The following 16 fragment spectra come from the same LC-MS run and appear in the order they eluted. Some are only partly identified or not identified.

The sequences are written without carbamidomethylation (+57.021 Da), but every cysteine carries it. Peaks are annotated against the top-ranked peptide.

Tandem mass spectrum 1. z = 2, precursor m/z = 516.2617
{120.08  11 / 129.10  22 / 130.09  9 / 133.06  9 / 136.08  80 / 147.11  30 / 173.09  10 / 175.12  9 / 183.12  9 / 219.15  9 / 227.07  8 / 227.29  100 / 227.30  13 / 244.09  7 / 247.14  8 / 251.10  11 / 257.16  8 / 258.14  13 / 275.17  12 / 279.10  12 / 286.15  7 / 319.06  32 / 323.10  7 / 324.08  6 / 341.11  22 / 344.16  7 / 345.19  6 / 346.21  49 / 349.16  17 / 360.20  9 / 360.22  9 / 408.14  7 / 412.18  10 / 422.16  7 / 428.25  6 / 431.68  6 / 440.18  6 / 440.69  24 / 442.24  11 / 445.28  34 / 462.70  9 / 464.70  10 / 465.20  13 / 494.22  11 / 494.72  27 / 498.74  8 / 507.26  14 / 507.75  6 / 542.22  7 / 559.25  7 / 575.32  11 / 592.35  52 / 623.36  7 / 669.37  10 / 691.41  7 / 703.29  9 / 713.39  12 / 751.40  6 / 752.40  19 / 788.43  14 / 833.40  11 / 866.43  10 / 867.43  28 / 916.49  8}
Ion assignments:
120.08  imm(F)
129.10  y1-H2O
130.09  y1-NH3
147.11  y1
227.07  b2-NH3
244.09  b2
257.16  y2-H2O
258.14  y2-NH3
275.17  y2
323.10  b3-H2O
324.08  b3-NH3
341.11  b3
344.16  int(N(-17.03)VF)
346.21  y3
412.18  a4
422.16  b4-H2O
428.25  y4-NH3
440.18  b4
445.28  y4
507.26  precursor-H2O++
507.75  precursor-NH3++
575.32  y5-NH3
592.35  y5
691.41  y6
788.43  y7
916.49  y8
Assignment: DQN(-17.03)VFVAQK [0.75]

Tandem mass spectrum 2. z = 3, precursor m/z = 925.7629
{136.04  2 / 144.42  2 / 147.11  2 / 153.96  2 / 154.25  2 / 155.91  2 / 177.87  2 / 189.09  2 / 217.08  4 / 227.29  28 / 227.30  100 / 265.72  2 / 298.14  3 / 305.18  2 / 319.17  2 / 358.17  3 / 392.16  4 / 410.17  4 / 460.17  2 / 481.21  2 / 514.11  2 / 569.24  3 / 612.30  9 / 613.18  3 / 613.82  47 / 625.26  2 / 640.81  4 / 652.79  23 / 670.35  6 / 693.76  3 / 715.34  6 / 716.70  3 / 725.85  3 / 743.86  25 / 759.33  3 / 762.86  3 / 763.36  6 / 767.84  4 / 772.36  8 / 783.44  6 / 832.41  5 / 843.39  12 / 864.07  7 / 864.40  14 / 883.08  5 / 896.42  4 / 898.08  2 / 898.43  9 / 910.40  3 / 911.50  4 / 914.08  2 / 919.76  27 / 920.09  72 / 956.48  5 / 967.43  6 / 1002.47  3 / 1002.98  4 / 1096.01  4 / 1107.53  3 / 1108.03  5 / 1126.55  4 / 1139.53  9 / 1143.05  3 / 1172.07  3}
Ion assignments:
319.17  y3
358.17  y7++
410.17  b5-NH3
481.21  b6-NH3
569.24  int(PP(+15.99)GPM(+15.99)G)
612.30  y13++
625.26  b8-NH3
640.81  y14++
715.34  y7
762.86  y16++
767.84  b17-H2O++
772.36  y8
843.39  y9
864.07  y28+++
864.40  y28+++ isotope
883.08  y29+++
896.42  y19++
910.40  b20++
919.76  precursor-H2O+++
920.09  precursor-NH3+++
956.48  y10
967.43  b11-NH3
1002.47  b22++
1002.98  y21++
1096.01  y23++
1107.53  y24-CH4SO++
1108.03  y24-CH4SO++ isotope
1126.55  y12
1139.53  y24++
Assignment: QGPSGASGERGPP(+15.99)GPM(+15.99)GPP(+15.99)GLAGPP(+15.99)GESGR [0.25]; QGPSGASGERGPP(+15.99)GP(+15.99)MGPP(+15.99)GLAGPP(+15.99)GESGR [0.05]
These differ only in where the modification sits.

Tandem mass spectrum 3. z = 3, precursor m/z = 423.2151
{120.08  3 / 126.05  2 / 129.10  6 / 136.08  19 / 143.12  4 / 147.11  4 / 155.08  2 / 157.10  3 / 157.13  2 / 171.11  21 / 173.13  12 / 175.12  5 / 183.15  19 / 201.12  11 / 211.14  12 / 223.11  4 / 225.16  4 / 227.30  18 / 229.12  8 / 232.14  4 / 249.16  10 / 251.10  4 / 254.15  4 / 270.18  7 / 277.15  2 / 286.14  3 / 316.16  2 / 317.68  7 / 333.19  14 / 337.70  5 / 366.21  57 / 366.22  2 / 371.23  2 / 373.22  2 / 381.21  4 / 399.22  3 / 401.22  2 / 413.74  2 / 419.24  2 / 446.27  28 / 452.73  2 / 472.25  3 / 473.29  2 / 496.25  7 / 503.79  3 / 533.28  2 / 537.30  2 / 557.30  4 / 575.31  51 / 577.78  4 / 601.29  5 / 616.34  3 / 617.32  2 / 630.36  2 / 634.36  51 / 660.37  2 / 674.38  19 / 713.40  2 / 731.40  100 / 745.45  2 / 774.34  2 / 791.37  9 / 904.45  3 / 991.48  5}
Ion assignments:
129.10  y1-H2O
136.08  imm(Y)
147.11  y1
249.16  a2
277.15  b2
452.73  y7++
472.25  y4
496.25  y8++
577.78  y9++
601.29  y5
774.34  y6-NH3
791.37  y6
904.45  y7
991.48  y8
Assignment: IYSLW(+3.99)EHSTK [0.40]

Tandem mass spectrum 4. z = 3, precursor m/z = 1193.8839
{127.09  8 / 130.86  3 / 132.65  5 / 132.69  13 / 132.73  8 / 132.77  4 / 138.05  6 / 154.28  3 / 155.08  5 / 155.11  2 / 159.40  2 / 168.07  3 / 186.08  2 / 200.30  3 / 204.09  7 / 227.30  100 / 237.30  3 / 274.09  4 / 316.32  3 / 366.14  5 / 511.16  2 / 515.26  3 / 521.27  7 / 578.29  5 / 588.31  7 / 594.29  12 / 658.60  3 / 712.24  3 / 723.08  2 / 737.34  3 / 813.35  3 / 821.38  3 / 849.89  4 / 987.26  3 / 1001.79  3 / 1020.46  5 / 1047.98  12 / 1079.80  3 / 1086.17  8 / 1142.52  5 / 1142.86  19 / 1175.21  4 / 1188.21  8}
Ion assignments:
127.09  a2
155.08  b2
515.26  y10++
521.27  b6
578.29  b7
588.31  y6
594.29  y12++
737.34  y15++
821.38  y17++
849.89  y18++
1047.98  y22++
1142.52  y37+++
1142.86  y37+++ isotope
1188.21  precursor-NH3+++
Assignment: GPP(+15.99)GPVGP(+15.99)PGSNGPVGEP(+15.99)GPEGPAGNDGTP(+15.99)GRDGAVGER [0.20]; GPPGP(+15.99)VGPP(+15.99)GSNGPVGEP(+15.99)GPEGPAGNDGTP(+15.99)GRDGAVGER [0.20]
These differ only in where the modification sits.

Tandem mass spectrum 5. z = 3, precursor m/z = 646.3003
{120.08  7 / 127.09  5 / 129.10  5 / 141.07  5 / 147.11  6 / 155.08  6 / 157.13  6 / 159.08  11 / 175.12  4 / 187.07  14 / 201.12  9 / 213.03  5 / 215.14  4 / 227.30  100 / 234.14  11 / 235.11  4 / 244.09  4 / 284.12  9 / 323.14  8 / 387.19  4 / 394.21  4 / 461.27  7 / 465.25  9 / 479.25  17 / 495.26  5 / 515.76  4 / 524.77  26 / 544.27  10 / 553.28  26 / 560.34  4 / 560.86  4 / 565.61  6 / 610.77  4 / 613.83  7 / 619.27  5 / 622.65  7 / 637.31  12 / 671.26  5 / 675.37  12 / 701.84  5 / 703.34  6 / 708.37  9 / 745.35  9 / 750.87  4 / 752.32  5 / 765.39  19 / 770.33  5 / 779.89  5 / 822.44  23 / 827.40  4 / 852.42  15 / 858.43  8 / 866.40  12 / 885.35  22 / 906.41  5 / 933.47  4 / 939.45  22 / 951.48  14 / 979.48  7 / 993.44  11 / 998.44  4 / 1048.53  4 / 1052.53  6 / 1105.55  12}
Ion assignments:
129.10  y1-H2O
147.11  y1
323.14  b3-H2O
394.21  y3
495.26  y4
671.26  b6
708.37  y7
752.32  b7-H2O
765.39  y8
770.33  b7
852.42  y9
885.35  b8
939.45  y10
998.44  b9
1052.53  y11
Assignment: EPNSENVDISSGGGVTGW(+3.99)K [0.90]
Mass error: -1.0 ppm; Matched intensity: 22%; Bond coverage: 10 of 18

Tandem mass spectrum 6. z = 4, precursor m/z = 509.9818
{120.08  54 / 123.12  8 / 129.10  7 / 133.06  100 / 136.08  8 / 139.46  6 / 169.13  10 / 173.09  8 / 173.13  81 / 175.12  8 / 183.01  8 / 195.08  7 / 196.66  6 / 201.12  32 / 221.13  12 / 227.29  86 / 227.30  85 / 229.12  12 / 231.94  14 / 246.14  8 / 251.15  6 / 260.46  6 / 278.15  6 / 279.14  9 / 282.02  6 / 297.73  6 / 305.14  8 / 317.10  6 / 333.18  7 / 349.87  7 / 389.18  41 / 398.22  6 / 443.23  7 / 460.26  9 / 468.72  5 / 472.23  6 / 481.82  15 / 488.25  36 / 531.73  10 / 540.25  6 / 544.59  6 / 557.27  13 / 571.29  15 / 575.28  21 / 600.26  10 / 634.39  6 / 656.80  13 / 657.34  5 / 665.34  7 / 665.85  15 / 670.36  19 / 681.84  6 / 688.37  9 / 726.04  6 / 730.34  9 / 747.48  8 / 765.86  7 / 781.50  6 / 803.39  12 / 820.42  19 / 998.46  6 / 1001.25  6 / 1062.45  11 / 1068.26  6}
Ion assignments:
120.08  imm(F)
129.10  y1-H2O
531.73  y8++
544.59  y13+++
600.26  y9++
656.80  y10++
730.34  y11++
765.86  y12++
998.46  y8-CH4SO
1062.45  y8
Assignment: EEFTAFLHPEEFEHM(+15.99)K [0.30]; EEFTAFLHP(+15.99)EEFEHMK [0.10]
These differ only in where the modification sits.

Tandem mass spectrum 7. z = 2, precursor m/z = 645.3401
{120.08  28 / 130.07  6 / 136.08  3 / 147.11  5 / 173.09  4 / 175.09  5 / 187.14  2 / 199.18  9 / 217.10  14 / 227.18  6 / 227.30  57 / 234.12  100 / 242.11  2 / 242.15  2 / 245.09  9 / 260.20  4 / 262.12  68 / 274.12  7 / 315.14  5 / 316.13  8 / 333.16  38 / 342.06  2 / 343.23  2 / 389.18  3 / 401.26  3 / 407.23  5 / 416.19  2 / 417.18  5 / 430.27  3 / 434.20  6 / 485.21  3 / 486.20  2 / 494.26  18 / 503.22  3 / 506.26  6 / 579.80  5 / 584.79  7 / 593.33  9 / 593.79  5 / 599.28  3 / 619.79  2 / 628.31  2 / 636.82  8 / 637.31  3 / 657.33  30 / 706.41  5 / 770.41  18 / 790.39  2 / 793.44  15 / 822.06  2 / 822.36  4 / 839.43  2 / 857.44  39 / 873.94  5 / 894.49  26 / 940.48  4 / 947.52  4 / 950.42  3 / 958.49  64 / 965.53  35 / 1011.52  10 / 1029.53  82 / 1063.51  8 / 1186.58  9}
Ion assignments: -
Assignment: no reliable match

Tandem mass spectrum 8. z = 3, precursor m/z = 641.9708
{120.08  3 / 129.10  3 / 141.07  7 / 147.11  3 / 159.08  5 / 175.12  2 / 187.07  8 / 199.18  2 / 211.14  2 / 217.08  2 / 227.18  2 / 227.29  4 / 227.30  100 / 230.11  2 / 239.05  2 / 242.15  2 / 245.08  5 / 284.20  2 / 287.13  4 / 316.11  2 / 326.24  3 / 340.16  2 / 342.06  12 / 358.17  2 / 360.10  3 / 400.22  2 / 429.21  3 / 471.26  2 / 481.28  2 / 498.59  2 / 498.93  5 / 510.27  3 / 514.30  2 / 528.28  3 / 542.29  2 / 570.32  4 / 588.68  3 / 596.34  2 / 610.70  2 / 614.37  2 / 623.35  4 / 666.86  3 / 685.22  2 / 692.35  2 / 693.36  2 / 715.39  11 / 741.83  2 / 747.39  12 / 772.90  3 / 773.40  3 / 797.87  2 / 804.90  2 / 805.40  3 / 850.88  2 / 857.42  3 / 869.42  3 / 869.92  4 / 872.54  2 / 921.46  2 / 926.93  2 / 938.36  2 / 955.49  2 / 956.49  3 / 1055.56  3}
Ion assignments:
120.08  imm(F)
129.10  y1-H2O
147.11  y1
159.08  a2
187.07  b2
316.11  b3
715.39  y12-CH4SO++
747.39  y12++
772.90  y13-CH4SO++
773.40  y13-CH4SO++ isotope
804.90  y13++
805.40  y13++ isotope
869.42  y14++
869.92  y14++ isotope
926.93  y15++
Assignment: ADEDPIM(+15.99)GFHQM(+15.99)FLLK [0.30]

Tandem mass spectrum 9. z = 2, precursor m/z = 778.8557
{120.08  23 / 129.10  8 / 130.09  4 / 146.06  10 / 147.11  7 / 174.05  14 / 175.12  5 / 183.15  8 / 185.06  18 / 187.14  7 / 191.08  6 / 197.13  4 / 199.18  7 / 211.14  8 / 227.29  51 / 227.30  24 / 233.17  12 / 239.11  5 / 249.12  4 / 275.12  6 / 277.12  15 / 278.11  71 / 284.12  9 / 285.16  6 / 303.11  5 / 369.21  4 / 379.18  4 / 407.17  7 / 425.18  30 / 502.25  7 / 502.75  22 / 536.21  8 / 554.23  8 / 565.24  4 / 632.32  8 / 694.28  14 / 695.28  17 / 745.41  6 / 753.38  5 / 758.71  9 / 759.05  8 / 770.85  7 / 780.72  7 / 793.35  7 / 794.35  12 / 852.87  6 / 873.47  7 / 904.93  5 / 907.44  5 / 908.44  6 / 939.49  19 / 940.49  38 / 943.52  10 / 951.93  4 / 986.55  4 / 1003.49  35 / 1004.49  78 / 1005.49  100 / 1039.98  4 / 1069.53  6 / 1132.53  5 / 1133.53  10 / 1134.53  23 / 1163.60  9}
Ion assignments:
120.08  imm(F)
175.12  y1
278.11  b2
407.17  b3-H2O
425.18  b3
502.25  y8++
536.21  b4-H2O
554.23  b4
565.24  y4
694.28  y5
793.35  y6
939.49  y8-CH4SO
1003.49  y8
1132.53  y9
Assignment: SW(+3.99)FEPLVEDM(+15.99)QR [0.90]
Mass error: -0.5 ppm; Matched intensity: 27%; Bond coverage: 7 of 11

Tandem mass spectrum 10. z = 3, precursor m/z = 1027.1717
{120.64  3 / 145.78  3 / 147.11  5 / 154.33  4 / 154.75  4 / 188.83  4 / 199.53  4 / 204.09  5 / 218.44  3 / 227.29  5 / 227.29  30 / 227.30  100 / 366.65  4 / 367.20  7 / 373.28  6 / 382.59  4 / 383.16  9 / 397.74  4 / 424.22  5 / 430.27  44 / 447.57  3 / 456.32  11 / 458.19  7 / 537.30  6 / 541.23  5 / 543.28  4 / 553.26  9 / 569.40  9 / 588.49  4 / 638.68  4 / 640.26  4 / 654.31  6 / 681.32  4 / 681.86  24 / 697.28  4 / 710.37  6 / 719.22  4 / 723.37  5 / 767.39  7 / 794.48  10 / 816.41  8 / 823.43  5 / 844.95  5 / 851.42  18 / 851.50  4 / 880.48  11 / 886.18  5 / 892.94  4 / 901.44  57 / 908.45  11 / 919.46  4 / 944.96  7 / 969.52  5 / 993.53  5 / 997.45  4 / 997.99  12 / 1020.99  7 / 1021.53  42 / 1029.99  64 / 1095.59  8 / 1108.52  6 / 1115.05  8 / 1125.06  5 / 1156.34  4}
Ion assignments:
147.11  y1
367.20  int(P(+15.99)GPV)
383.16  int(P(+15.99)GPD)
397.74  y8++
424.22  int(P(+15.99)GPVG)
430.27  y4
537.30  b6
553.26  int(P(+15.99)GPVGE)
681.86  y14++
710.37  y15++
723.37  b8
794.48  y8
816.41  y17++
823.43  a9
851.42  b9
851.50  y9
901.44  y19++
908.45  b10
944.96  y20++
993.53  a11
1020.99  y22-H2O++
1021.53  b11
1029.99  y22++
1095.59  y11
1115.05  y24++
Assignment: GIP(+15.99)GPVGEQGLP(+15.99)GSP(+15.99)GPDGPP(+15.99)GP(+15.99)MGPPGLP(+15.99)GLK [0.25]; GIP(+15.99)GPVGEQGLP(+15.99)GSP(+15.99)GPDGP(+15.99)PGPM(+15.99)GPPGLP(+15.99)GLK [0.15]
These differ only in where the modification sits.

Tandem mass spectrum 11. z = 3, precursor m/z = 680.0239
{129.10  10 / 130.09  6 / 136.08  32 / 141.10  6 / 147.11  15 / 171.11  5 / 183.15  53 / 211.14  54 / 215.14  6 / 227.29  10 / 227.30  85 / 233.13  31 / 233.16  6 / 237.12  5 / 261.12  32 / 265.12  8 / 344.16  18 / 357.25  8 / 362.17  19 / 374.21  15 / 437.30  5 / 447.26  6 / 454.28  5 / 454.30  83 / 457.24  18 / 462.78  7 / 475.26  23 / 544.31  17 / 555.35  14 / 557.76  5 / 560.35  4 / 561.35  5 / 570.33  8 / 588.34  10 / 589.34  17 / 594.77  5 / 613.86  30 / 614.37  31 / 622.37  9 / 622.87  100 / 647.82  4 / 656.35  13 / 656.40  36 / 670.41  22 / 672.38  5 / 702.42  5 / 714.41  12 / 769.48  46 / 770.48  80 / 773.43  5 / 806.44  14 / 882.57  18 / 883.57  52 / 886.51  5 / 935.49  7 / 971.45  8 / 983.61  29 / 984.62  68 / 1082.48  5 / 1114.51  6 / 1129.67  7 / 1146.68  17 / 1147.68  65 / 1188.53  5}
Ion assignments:
129.10  y1-H2O
130.09  y1-NH3
141.10  a2
147.11  y1
447.26  y4
462.78  y9++
544.31  y5
656.35  y18+++
714.41  y7
935.49  y17++
1114.51  b10
Assignment: APEEPNIQVNPLGIPVNSK with a sodium ion in place of a proton (+21.982 Da); the site is not settled [0.40]

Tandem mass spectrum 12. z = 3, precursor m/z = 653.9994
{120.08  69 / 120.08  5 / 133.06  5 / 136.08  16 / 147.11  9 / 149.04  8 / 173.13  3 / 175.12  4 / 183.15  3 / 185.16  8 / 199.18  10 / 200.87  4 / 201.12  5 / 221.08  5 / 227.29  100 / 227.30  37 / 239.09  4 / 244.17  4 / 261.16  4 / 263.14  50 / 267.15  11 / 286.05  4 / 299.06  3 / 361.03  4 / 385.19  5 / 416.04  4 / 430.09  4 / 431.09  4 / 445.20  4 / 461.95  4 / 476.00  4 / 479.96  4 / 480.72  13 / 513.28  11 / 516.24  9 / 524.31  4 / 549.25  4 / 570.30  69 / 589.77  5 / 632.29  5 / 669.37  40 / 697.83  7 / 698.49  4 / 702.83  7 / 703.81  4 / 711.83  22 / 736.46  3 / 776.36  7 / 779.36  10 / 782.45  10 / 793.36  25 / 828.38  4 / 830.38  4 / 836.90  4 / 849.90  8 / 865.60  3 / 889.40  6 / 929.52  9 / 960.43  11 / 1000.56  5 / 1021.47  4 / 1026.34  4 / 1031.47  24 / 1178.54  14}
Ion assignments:
120.08  imm(F)
175.12  y1
199.18  a2
513.28  y5
570.30  y6
632.29  b5
669.37  y7
782.45  y8
889.40  b7
929.52  y9
960.43  b8
1000.56  y10
1031.47  b9
1178.54  b10
Assignment: LLEM(+15.99)EEQAAFLVGS(-18.01)ATPR [0.45]; LLEM(+15.99)EEQAAFLVGSAT(-18.01)PR [0.40]
These differ only in where the modification sits.

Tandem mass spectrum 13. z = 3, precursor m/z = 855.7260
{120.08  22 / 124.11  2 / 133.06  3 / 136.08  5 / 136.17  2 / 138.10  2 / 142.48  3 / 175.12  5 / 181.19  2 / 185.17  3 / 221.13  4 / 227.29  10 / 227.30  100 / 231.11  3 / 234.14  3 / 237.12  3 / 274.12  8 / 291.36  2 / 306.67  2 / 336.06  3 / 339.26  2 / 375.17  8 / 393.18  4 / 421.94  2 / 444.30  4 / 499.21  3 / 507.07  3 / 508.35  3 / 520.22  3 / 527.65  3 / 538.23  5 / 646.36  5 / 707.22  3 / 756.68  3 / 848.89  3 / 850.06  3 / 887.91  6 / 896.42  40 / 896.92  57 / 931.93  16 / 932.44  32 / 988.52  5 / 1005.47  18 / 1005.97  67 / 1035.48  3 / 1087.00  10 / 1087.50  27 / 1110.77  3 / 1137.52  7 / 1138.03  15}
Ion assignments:
120.08  imm(F)
136.08  imm(Y)
175.12  y1
274.12  b3-H2O
375.17  b4-H2O
393.18  b4
444.30  y3
499.21  int(PSNEA)
538.23  b5-H2O
646.36  y5
850.06  precursor-NH3+++
887.91  y15-NH3++
896.42  y15++
896.92  y15++ isotope
931.93  y16++
932.44  y16++ isotope
988.52  y8
1005.47  y17++
1087.00  y18++
1137.52  y19++
1138.03  y19++ isotope
Assignment: GSFTYFAPSNEAW(+3.99)DNLDSDIRR [0.35]

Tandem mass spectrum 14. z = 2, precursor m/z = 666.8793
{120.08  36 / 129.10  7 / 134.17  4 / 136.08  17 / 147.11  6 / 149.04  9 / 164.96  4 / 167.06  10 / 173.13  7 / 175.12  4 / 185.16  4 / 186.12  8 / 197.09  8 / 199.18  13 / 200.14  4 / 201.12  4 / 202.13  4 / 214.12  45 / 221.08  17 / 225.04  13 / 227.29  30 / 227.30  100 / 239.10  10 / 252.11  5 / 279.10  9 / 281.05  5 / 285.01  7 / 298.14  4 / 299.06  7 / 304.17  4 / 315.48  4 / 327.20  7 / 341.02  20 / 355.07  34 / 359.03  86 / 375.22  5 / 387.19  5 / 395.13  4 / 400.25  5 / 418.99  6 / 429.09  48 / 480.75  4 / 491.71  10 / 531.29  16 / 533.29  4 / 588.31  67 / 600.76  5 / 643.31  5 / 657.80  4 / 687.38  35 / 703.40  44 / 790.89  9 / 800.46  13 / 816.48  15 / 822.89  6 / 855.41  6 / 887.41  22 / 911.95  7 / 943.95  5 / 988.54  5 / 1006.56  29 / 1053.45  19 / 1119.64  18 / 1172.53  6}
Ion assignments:
129.10  y1-H2O
147.11  y1
186.12  a2
197.09  b2-NH3
214.12  b2
327.20  b3
375.22  y3
387.19  int(SAVE)
531.29  int(NIW(+3.99)L)
533.29  y5
687.38  b6
703.40  y7
800.46  b7
816.48  y8
988.54  y9-H2O
1006.56  y9
1119.64  y10
Assignment: VNIW(+3.99)LGLSAVEK [0.90]
Mass error: -0.6 ppm; Matched intensity: 27%; Bond coverage: 8 of 11

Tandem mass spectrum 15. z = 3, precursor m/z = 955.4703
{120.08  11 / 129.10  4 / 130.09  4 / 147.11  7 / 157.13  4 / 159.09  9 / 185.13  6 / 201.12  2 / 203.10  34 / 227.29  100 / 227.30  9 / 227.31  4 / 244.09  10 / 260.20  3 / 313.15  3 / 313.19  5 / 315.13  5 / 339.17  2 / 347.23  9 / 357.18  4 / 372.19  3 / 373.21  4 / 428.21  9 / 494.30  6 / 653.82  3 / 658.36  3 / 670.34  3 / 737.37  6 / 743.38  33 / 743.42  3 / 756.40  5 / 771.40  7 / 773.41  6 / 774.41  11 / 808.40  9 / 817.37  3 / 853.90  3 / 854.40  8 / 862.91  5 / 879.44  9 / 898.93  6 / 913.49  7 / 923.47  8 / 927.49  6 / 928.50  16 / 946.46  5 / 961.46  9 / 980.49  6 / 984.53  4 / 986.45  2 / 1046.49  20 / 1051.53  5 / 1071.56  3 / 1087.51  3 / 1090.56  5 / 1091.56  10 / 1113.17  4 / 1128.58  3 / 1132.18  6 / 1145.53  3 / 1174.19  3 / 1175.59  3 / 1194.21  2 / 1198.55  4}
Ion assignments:
120.08  imm(F)
372.19  y7++
743.38  y7
756.40  b8-H2O
774.41  b8
913.49  y9
984.53  y10
1071.56  y11
1128.58  y12
Assignment: GFTGLQGLP(+15.99)GPP(+15.99)GPNGEQGSAGIP(+15.99)GPFGPR [0.15]; GFTGLQGLPGP(+15.99)P(+15.99)GPNGEQGSAGIP(+15.99)GPFGPR [0.10]; GFTGLQGLPGPP(+15.99)GP(+15.99)NGEQGSAGIP(+15.99)GPFGPR [0.10]
These differ only in where the modification sits.

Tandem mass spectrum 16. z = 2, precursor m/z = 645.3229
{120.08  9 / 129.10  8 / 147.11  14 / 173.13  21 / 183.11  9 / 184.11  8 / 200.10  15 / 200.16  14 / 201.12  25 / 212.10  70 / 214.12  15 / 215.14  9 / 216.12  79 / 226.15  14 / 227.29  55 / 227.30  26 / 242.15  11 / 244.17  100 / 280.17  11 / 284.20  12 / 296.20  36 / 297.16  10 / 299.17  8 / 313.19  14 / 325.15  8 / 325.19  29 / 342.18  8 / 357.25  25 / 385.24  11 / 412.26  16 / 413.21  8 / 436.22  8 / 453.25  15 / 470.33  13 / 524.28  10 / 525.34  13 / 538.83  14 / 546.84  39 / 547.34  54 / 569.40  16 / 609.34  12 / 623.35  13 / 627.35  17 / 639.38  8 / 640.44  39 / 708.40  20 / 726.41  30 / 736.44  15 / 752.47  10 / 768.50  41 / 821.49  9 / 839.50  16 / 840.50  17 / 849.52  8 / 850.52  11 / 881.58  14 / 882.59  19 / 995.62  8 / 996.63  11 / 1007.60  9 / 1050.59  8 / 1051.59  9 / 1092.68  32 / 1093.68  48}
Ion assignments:
129.10  y1-H2O
147.11  y1
313.19  b3
609.34  b6-H2O
627.35  b6
708.40  b7-H2O
726.41  b7
Assignment: SPKGKEVEDGDK at M+1 [0.35]

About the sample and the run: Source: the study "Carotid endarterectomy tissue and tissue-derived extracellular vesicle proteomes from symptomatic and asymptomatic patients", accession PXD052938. Sample from Homo sapiens. Enzymatic digestion was performed using trypsin. The instrument was Orbitrap Exploris 480, and the fragmentation method was HCD.